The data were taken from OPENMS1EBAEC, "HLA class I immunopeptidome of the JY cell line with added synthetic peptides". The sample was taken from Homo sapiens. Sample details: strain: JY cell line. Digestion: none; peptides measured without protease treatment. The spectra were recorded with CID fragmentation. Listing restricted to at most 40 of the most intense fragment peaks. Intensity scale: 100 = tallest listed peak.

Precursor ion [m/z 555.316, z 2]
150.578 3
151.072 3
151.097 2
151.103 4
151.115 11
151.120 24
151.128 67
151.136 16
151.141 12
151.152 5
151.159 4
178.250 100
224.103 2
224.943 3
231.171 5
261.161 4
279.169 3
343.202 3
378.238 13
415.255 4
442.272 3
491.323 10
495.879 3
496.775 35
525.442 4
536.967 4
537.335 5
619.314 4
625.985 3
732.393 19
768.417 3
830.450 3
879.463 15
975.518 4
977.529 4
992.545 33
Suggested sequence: ILDNYLFIV [99%]
Mods: none
Calculated mass: 1108.6168 Da
Intensity explained: 23%
Organism: Homo sapiens
Assignments: {"231.17": "y2", "378.24": "y3", "491.32": "y4", "619.31": "b5", "732.39": "b6", "879.46": "b7", "975.52": "b8-NH3", "992.55": "b8"}